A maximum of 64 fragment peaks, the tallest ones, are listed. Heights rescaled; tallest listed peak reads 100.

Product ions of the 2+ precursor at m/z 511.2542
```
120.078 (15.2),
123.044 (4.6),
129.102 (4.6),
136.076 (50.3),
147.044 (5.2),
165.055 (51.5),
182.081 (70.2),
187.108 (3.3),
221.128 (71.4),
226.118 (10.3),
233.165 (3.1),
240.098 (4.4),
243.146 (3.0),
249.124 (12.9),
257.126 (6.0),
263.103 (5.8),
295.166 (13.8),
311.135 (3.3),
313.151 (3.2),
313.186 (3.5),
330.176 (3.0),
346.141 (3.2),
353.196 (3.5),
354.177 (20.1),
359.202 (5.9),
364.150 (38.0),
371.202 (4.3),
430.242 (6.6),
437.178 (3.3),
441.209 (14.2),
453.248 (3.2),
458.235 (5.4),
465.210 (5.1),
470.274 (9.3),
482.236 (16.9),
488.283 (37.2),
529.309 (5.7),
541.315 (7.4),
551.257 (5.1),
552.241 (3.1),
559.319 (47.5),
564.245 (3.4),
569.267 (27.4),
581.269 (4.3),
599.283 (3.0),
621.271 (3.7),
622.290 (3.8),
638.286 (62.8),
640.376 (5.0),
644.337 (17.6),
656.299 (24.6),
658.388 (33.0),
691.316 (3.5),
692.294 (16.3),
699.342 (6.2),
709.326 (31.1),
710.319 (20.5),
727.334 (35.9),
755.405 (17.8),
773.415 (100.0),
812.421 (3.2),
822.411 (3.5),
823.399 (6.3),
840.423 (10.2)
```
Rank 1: SPQQQSAIY [almost certain]
Modifications: none | Precursor error: +6.1 ppm | Bond coverage: 6 of 8 | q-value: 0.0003 | Species: Homo sapiens
Peak assignments:
182.081,y1
638.286,b6-H2O
136.076,immonium Y
727.334,b7
709.326,b7-H2O
569.267,b5
656.299,b6
354.177,internal PQQ
482.236,internal PQQQ
441.209,b4
295.166,y2
840.423,b8
823.399,b8-NH3
699.342,a7
551.257,b5-H2O
822.411,b8-H2O
313.151,b3
812.421,a8
552.241,b5-NH3

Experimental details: Origin (species): Homo sapiens. Conditions of this sample: strain: C1R.B*35:01; material: B-lymphoblastoid cells; genotype: transfected with HLA-B*35:01; treatment: uninfected; extract: HLA class I peptides immunopurified with W6/32 antibody; fraction: pool 8. Digestion: none; peptides measured without protease treatment. The instrument was Q Exactive.